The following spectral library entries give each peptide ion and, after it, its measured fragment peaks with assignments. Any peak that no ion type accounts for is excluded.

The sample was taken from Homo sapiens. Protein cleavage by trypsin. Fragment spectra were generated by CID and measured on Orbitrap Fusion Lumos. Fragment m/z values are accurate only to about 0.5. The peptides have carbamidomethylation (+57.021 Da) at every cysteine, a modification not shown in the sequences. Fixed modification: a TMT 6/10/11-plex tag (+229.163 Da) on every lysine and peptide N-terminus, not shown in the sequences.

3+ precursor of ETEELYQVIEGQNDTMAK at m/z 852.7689
376.32:42 "y1"
377.26:7 "y1 iso1"
416.32:6 "b5 2+"
447.33:56 "y2"
448.32:11 "y2 iso1"
497.97:26 "b6 2+"
547.55:9 "y8 2+"
561.92:22 "b7 2+"
578.39:20 "y3"
579.40:8 "y3 iso1"
611.59:100 "y9 2+ or b8 2+"
668.16:64 "b9 2+"
679.44:16 "y4"
680.43:6 "y4 iso1"
718.25:16 "y11 2+ or b4"
732.70:22 "b10 2+"
776.46:10 "y5-H2O"
794.50:19 "y5"
795.49:11 "y5 iso1"
825.04:8 "b12 2+"
831.48:26 "b5"
832.51:18 "b5 iso1"
882.32:22 "b13 2+"
890.57:6 "y6-H2O"
908.58:28 "y6"
909.56:13 "y6 iso1"
939.93:11 "b14 2+"
989.89:14 "b15 2+"
994.56:17 "b6"
995.55:10 "b6 iso1"
1036.61:10 "y7"
1055.98:17 "b16 2+"
1076.64:9 "y8-NH3"
1093.59:32 "y8"
1094.57:26 "y8 iso1"
1122.61:20 "b7"
1123.66:18 "b7 iso1"
1205.66:6 "y9-NH3"
1221.70:34 "b8"
1222.67:49 "y9"
1223.62:18 "y9 iso1"
1334.77:25 "b9"
1335.77:36 "y10"
1336.73:7 "y10 iso1"
1463.82:15 "b10"
Confidence: very strong, 99%

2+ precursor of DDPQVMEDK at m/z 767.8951
345.24:10 "b1"
376.31:19 "y1"
460.27:80 "b2"
461.23:1 "b2 iso1"
491.34:5 "y2"
620.41:5 "y3"
685.41:4 "b4"
751.42:9 "y4"
758.96:5 "precursor-H2O 2+"
784.47:5 "b5"
850.45:4 "y5"
915.50:3 "b6"
1044.55:5 "b7"
1057.62:2 "y7-H2O"
1075.66:100 "y7"
1076.72:4 "y7 iso1"
1159.60:25 "b8"
1190.62:7 "y8"
Confidence: very strong, 99%

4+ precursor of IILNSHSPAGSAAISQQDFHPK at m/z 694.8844
376.31:10 "y1"
379.36:5 "y4 2+"
454.49:13 "b6 2+"
473.40:41 "y2"
474.55:12 "y2 iso1"
498.03:67 "b7 2+"
581.86:5 "b9 2+"
595.36:27 "y15 3+"
608.48:8 "y8 2+"
680.68:17 "b12-H2O 2+"
683.48:6 "b4"
770.57:10 "b5"
771.53:4 "b5 iso1"
779.64:5 "y12 2+"
781.73:7 "b14 2+"
843.47:4 "y14 2+"
892.33:100 "y15 2+"
907.65:4 "b6"
994.63:7 "b7"
995.68:5 "b7 iso1"
1075.50:9 "b19-H2O 2+ or b19-NH3 2+"
Confidence: very strong, 99%